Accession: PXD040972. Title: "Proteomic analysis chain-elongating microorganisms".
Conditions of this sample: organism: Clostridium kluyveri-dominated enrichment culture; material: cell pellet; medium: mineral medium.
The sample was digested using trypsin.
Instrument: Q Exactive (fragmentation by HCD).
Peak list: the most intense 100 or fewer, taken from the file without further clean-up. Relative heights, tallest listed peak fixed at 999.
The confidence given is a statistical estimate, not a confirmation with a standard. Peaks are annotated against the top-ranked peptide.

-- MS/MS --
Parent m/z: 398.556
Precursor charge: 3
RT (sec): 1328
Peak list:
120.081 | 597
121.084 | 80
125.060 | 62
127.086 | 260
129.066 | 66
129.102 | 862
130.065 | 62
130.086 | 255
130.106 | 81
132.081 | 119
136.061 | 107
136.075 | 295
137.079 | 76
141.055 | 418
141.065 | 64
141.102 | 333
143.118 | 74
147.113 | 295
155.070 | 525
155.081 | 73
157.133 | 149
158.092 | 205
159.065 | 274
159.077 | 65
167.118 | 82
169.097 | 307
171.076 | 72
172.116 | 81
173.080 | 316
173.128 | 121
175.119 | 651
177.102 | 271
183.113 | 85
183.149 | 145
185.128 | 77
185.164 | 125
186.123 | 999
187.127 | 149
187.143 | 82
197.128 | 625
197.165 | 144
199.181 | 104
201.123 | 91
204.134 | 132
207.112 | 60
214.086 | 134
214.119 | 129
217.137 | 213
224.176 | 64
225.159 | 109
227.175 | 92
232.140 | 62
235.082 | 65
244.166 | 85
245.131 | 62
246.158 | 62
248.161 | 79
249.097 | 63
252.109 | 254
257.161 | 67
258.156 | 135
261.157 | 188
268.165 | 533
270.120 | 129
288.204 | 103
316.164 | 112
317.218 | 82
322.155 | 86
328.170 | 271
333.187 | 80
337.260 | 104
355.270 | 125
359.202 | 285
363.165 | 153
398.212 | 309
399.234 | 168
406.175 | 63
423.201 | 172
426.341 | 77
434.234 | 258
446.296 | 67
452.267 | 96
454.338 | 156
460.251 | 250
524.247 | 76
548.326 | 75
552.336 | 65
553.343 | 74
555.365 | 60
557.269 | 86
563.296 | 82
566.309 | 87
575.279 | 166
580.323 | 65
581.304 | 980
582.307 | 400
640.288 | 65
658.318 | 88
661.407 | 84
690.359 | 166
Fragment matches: 158.092 y1-NH3, 175.119 y1, 224.176 b2-H2O, 225.159 b2-NH3, 258.156 y2-CH4SO, 322.155 y2, 337.260 b3-H2O, 355.270 b3, 359.202 y3-CH4SO, 406.175 y3-NH3, 423.201 y3, 426.341 a4, 454.338 b4, 460.251 y4-CH4SO, 524.247 y4, 575.279 y5-CH4SO
Peptide candidates:
1. KLLVTDTTM(ox)R - fairly high, 90%
Elemental formula: C50H92N14O17S; Calculated monoisotopic mass: 1192.6486 Da; Bonds covered: 6 of 9; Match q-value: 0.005; Measured neutral mass: 1192.646 Da